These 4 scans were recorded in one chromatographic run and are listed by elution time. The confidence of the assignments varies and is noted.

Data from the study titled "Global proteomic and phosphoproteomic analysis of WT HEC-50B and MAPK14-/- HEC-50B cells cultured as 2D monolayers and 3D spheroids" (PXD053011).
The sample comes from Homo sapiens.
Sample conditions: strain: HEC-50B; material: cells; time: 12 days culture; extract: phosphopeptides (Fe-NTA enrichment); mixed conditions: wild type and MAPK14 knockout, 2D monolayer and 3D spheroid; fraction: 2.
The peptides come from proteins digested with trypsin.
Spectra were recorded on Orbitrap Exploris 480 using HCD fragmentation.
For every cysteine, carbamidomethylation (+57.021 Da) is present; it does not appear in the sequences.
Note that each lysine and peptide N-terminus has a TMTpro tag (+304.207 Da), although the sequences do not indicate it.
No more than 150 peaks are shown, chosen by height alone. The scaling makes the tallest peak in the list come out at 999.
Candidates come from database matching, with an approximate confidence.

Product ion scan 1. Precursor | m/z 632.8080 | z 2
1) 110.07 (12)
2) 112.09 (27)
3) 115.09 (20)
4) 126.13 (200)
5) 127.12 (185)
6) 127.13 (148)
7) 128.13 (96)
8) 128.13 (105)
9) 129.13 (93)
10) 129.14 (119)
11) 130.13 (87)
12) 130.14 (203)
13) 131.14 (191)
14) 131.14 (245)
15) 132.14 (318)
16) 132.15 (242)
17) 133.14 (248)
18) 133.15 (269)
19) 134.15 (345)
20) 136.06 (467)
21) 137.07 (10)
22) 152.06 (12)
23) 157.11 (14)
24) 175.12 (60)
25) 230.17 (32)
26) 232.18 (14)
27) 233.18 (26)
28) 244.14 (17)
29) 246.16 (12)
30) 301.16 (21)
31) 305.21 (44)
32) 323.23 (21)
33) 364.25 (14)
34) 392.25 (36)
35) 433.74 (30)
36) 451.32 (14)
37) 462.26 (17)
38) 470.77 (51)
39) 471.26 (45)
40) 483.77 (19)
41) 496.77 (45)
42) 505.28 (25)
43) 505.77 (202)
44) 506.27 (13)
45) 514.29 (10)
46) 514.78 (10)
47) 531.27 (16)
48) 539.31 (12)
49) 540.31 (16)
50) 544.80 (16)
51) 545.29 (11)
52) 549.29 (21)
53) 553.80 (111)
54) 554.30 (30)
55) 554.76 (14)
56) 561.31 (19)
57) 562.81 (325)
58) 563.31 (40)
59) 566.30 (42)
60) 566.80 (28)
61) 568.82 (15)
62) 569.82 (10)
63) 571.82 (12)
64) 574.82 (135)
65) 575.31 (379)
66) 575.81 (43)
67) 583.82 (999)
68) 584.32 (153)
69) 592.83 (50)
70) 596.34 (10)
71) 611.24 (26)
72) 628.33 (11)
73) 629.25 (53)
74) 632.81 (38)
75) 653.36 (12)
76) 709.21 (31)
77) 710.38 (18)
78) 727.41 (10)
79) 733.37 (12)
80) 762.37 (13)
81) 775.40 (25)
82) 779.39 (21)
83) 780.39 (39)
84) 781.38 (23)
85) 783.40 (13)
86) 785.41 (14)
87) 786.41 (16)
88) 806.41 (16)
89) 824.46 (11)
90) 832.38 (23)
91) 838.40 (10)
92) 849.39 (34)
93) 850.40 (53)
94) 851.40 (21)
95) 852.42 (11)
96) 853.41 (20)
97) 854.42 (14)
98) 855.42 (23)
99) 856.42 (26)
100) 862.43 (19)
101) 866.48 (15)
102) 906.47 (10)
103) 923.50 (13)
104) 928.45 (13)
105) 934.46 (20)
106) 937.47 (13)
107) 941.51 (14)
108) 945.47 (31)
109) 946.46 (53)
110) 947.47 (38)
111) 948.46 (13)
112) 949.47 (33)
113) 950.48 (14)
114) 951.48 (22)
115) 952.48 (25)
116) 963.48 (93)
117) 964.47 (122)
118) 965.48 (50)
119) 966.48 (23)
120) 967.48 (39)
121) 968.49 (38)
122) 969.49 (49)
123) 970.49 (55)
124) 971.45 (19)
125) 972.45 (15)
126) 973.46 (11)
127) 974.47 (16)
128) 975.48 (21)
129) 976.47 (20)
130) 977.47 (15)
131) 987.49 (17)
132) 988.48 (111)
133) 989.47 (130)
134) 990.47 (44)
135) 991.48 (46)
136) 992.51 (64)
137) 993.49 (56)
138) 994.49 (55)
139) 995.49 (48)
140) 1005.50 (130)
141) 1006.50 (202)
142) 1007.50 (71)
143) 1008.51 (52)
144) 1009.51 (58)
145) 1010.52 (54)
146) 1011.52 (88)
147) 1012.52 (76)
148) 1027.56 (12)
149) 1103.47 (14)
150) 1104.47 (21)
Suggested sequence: SFGGGRGS(+79.97)R 80%
Fragment ions: 175.12: y1 | 392.25: b1 | 539.31: b2 | 596.34: b3 | 653.36: b4 | 710.38: b5 | 866.48: b6 | 433.74: b6++ | 923.50: b7 | 462.26: b7++ | 157.11: y1-H2O | 244.14: y2-H3PO4 | 301.16: y3-H3PO4 | 514.29: y5-H3PO4 | 628.33: y7-H3PO4 | 775.40: y8-H3PO4 | 906.47: b7-NH3 | 496.77: b8-H3PO4++ | 364.25: a1 | 583.82: prec-H3PO4++ | 632.81: prec++ | 112.09: imm R-NH3 | 305.21: intact tag | 126.13: reporter | 127.12: reporter | 127.13: reporter | 128.13: reporter | 128.13: reporter | 129.13: reporter | 129.14: reporter | 130.13: reporter | 130.14: reporter | 131.14: reporter | 131.14: reporter | 132.14: reporter | 132.15: reporter | 133.14: reporter | 133.15: reporter | 134.15: reporter | 584.32: prec-H3PO4++ 13C

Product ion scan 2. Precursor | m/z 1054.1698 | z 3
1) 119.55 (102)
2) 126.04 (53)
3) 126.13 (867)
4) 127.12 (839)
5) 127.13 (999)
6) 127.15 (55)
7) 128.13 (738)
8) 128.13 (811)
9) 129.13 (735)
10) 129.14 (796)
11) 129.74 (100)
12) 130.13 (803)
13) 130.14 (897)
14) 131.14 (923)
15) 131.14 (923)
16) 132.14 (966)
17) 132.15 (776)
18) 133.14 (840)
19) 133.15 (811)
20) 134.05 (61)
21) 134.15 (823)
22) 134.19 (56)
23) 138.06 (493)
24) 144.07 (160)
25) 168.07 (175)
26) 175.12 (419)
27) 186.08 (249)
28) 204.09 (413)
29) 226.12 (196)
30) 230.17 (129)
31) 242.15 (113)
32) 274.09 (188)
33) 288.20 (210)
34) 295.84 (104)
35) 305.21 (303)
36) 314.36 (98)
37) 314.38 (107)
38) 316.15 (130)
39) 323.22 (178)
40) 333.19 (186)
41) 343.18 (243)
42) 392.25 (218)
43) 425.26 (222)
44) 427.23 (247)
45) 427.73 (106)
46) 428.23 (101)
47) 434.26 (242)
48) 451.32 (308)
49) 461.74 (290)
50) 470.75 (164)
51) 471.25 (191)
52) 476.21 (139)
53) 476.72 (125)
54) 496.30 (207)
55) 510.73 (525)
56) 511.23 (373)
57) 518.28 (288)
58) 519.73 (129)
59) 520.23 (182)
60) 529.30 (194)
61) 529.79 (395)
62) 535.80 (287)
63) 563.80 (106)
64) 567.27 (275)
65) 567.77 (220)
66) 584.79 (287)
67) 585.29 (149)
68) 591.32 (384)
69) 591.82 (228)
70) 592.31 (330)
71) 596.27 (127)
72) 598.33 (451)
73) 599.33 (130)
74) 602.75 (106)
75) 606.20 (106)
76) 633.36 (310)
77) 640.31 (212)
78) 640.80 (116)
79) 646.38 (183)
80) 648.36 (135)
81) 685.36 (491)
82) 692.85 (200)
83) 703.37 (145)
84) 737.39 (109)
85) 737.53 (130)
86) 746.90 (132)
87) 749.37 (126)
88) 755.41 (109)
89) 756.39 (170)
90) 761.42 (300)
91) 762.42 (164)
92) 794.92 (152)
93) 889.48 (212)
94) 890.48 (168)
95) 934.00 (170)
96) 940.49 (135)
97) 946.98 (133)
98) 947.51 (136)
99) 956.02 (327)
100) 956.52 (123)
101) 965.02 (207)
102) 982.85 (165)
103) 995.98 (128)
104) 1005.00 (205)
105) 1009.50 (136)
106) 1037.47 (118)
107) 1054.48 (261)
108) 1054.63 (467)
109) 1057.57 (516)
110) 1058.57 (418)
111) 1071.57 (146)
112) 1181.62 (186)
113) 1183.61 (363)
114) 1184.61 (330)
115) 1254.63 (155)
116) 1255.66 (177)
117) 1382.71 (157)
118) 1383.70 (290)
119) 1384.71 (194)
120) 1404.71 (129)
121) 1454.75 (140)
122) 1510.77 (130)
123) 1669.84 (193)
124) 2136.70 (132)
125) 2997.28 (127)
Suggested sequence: SHSS(+79.97)PASLQLGTGAGAAGS(+79.97)PAQQHAHLR picked at isotope +2 80%; alternatively SHS(+79.97)SPASLQLGTGAGAAGS(+79.97)PAQQHAHLR picked at isotope +2 15%
Fragment ions under the best match: 175.12: y1 | 288.20: y2 | 425.26: y3 | 496.30: y4 | 633.36: y5 | 761.42: y6 | 889.48: y7 | 1057.57: y9 | 392.25: b1 | 476.21: b6++ | 519.73: b7++ | 640.31: b9++ | 563.80: y10-H3PO4++ | 1183.61: y11-H3PO4 | 592.31: y11-H3PO4++ | 1254.63: y12-H3PO4 | 1382.71: y14-H3PO4 | 1510.77: y16-H3PO4 | 598.33: b3-H2O | 685.36: b4-H3PO4 | 343.18: b4-H3PO4++ | 427.23: b6-H3PO4++ | 940.49: b7-H3PO4 | 470.75: b7-H3PO4++ | 510.73: b7-H2O++ | 567.27: b8-H2O++ | 1181.62: b9-H3PO4 | 591.32: b9-H3PO4++ | 242.15: internal-LQ | 305.21: intact tag | 126.13: reporter | 127.12: reporter | 127.13: reporter | 128.13: reporter | 128.13: reporter | 129.13: reporter | 129.14: reporter | 130.13: reporter | 130.14: reporter | 131.14: reporter | 131.14: reporter | 132.14: reporter | 132.15: reporter | 133.14: reporter | 133.15: reporter | 134.15: reporter | 427.73: b6-H3PO4++ 13C | 428.23: b6-H3PO4++ 13C2 | 471.25: b7-H3PO4++ 13C | 476.72: b6++ 13C | 511.23: b7-H2O++ 13C | 520.23: b7++ 13C | 567.77: b8-H2O++ 13C | 591.82: b9-H3PO4++ 13C | 599.33: b3-H2O 13C | 762.42: y6 13C | 890.48: y7 13C | 1058.57: y9 13C | 1184.61: y11-H3PO4 13C | 1383.70: y14-H3PO4 13C | 1384.71: y14-H3PO4 13C2

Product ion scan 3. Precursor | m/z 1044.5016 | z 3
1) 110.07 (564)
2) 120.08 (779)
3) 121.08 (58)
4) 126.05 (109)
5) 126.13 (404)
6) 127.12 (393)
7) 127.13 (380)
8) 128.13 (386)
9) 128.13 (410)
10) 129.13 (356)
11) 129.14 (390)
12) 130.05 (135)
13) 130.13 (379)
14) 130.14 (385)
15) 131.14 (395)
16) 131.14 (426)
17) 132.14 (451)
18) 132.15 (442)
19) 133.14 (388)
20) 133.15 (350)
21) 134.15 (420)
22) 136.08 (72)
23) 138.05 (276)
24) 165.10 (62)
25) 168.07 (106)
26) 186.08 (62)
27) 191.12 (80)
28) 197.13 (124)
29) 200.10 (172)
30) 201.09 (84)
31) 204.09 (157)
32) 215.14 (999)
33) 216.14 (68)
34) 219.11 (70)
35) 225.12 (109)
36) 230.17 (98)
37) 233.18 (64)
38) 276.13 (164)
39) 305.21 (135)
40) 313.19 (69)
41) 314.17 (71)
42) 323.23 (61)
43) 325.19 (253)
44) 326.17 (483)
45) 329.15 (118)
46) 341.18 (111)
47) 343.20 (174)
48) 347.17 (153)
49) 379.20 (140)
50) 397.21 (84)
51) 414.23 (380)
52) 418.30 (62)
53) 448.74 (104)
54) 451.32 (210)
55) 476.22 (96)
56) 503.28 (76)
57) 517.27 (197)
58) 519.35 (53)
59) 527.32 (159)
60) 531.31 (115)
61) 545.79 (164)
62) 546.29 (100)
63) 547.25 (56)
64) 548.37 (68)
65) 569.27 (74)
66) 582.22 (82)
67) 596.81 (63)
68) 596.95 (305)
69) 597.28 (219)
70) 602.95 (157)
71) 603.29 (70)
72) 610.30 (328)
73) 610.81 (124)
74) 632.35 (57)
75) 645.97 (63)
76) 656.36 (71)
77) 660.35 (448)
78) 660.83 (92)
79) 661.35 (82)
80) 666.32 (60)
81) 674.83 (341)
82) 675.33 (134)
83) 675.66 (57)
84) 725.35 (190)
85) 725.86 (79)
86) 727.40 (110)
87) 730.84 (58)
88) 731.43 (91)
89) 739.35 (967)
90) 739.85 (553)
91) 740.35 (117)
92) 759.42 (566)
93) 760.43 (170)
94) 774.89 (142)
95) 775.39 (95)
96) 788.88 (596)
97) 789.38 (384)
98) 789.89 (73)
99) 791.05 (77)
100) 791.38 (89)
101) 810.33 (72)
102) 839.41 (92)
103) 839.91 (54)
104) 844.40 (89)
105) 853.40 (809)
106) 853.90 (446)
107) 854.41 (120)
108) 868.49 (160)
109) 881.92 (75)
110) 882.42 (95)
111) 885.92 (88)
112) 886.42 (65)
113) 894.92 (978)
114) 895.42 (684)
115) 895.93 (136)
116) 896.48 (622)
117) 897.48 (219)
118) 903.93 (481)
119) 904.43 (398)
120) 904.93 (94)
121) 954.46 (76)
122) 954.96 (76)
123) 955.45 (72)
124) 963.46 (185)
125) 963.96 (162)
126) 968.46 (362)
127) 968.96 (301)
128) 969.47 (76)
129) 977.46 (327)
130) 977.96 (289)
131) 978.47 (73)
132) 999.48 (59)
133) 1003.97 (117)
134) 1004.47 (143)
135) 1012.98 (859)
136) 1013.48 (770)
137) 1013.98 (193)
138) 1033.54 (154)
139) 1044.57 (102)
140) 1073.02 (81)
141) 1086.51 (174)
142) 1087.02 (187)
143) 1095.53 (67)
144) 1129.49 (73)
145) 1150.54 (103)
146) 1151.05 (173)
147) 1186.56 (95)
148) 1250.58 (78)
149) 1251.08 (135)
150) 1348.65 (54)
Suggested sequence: unassigned

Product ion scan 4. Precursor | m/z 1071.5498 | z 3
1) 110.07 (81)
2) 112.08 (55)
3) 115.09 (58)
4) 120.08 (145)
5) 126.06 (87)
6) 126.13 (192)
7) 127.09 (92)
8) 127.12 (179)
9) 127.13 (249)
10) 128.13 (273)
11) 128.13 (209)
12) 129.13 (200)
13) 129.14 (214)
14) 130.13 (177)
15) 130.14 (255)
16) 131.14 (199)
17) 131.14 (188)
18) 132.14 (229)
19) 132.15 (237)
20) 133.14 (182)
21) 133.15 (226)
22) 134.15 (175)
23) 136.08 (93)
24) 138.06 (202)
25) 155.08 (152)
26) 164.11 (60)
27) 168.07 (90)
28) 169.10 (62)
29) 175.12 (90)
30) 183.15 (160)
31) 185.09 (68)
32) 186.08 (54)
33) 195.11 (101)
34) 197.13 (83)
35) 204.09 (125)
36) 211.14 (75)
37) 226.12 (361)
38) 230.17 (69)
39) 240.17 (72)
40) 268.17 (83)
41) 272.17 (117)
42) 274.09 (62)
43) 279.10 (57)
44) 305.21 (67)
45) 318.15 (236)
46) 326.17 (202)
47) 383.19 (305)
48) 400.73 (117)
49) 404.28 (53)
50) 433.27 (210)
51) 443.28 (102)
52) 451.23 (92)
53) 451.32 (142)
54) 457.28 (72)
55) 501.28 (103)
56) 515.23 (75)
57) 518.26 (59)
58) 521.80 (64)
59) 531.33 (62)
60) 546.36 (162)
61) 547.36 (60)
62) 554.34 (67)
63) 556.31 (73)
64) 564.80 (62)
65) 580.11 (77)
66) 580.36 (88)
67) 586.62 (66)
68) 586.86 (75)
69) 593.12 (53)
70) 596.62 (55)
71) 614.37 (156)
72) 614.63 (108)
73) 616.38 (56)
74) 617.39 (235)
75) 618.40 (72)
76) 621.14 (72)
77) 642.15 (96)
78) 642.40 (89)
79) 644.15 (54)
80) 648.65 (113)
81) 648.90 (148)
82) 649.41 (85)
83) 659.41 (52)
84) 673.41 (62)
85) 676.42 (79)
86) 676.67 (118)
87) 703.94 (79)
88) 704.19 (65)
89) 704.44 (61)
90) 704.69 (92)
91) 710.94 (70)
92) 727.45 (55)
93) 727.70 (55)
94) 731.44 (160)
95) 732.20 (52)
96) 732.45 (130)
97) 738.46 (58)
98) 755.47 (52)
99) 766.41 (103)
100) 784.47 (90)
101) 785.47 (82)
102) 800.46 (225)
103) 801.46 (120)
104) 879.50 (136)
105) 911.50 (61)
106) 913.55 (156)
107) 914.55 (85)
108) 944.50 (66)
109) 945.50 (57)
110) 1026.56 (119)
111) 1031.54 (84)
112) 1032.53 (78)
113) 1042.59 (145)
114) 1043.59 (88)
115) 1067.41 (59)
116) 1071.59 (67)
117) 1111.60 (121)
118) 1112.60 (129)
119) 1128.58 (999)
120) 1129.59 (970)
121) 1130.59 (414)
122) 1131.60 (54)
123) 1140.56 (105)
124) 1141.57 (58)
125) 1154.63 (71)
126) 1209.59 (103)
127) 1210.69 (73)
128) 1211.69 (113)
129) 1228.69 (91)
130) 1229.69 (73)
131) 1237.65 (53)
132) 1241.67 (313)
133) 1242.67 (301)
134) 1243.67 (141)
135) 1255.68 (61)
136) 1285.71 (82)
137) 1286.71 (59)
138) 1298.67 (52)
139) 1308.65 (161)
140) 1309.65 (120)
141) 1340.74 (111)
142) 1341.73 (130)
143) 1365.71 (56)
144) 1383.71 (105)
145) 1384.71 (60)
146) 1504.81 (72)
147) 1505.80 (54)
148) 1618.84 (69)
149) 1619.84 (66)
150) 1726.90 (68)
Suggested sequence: QLANS(+79.97)LESVGPIDYVLPSCGIIASAPR picked at isotope +1 99%
Modified residues: phosphorylation on S5; Explained intensity: 61%
Fragment ions: 175.12: y1 | 272.17: y2 | 501.28: y5 | 614.37: y6 | 727.45: y7 | 784.47: y8 | 944.50: y9 | 1031.54: y10 | 1128.58: y11 | 564.80: y11++ | 1241.67: y12 | 1340.74: y13 | 1618.84: y15 | 433.27: b1 | 546.36: b2 | 617.39: b3 | 731.44: b4 | 1140.56: b7 | 800.46: b5-H3PO4 | 913.55: b6-H3PO4 | 1042.59: b7-H3PO4 | 1209.59: b8-H2O | 1228.69: b9-H3PO4 | 1308.65: b9-H2O | 1285.71: b10-H3PO4 | 268.17: internal-GPI | 326.17: internal-PID | 383.19: internal-GPID | 515.23: internal-PSCGI | 136.08: imm Y | 305.21: intact tag | 126.13: reporter | 127.12: reporter | 127.13: reporter | 128.13: reporter | 128.13: reporter | 129.13: reporter | 129.14: reporter | 130.13: reporter | 130.14: reporter | 131.14: reporter | 131.14: reporter | 132.14: reporter | 132.15: reporter | 133.14: reporter | 133.15: reporter | 134.15: reporter | 547.36: b2 13C | 618.40: b3 13C | 785.47: y8 13C | 801.46: b5-H3PO4 13C | 914.55: b6-H3PO4 13C | 945.50: y9 13C | 1032.53: y10 13C | 1043.59: b7-H3PO4 13C | 1129.59: y11 13C | 1130.59: y11 13C2 | 1131.60: y11 13C3 | 1141.57: b7 13C | 1229.69: b9-H3PO4 13C | 1242.67: y12 13C | 1243.67: y12 13C2 | 1286.71: b10-H3PO4 13C | 1309.65: b9-H2O 13C | 1341.73: y13 13C | 1619.84: y15 13C